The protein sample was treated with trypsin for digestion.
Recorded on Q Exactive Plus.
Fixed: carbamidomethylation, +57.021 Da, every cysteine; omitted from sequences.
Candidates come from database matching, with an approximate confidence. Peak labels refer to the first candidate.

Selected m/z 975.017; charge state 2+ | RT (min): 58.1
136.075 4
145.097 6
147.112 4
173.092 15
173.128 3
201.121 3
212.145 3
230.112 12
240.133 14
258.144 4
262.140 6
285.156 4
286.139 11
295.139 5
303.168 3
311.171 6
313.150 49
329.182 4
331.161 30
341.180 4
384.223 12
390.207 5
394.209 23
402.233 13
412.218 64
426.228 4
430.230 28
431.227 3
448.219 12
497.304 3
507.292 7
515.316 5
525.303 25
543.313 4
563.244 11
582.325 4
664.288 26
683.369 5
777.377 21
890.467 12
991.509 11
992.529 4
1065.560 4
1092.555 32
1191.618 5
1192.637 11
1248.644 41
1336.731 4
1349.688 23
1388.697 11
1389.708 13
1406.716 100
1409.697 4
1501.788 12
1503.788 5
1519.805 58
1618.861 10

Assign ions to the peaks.
* 147.112 = y1
* 262.140 = y2
* 448.219 = y3
* 563.244 = y4
* 664.288 = y5
* 777.377 = y6
* 890.467 = y7
* 991.509 = y8
* 1092.555 = y9
* 1191.618 = y10
* 1248.644 = y11
* 1349.688 = y12
* 1406.716 = y13
* 1519.805 = y14
* 1618.861 = y15
* 173.092 = b2
* 230.112 = b3
* 331.161 = b4
* 430.230 = b5
* 543.313 = b6
* 1388.697 = y13-H2O
* 313.150 = b4-H2O
* 412.218 = b5-H2O
* 525.303 = b6-H2O
* 582.325 = b7-H2O
* 683.369 = b8-H2O
* 145.097 = a2
* 303.168 = a4
* 402.233 = a5
* 515.316 = a6
* 173.128 = internal-TV-CO
* 201.121 = internal-TV
* 240.133 = internal-GTV-H2O
* 258.144 = internal-GTV
* 329.182 = internal-AGTV
* 1389.708 = y13-H2O 13C

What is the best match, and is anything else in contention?
TAGTVIGTGVTTLLTDWDK
Certainty: 0.99